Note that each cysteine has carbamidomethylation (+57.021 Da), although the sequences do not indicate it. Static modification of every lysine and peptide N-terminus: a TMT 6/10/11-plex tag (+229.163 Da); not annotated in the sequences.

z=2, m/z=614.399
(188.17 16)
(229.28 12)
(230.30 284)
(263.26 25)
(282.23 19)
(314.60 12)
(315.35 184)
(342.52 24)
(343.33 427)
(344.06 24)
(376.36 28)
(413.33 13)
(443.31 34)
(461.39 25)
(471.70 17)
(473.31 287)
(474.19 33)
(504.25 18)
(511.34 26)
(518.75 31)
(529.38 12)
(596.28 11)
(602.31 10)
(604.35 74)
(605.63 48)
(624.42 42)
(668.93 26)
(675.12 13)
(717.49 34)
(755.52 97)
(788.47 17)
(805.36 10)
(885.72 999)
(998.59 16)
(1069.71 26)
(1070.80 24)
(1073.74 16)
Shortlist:
1) IPALMPK | 0.99
PTMs: only the fixed ones
Molecular formula: C52[13C]8H104N10[15N]2O12S
Calculated mass: 1226.7826 Da
Intensity explained: 77%
Cleavages seen: 5 of 6
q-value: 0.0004
Protein match: Drug/Metabolite Transporter (PAPYR_8935, A0ABQ8UD29)
Location: 352-358
Taxon: Paratrimastix pyriformis
Measured neutral mass: 1226.783 Da
Order not fixed by the main ion series: P2-A3
Assigned peaks: 376.36 is y1; 473.31 is y2; 604.35 is y3; 717.49 is y4; 885.72 is y6; 443.31 is y6++; 343.33 is b1; 511.34 is b3; 624.42 is b4; 755.52 is b5; 315.35 is a1; 605.63 is parent-H2O++; 474.19 is y2 isotope

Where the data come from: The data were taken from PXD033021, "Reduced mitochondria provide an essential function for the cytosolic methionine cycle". The biological material was derived from Paratrimastix pyriformis. Cleavage enzyme: trypsin. The peptide ions were fragmented by CID; the mass spectrometer was Orbitrap Fusion. The fragment scans are low resolution (about ±0.5 m/z).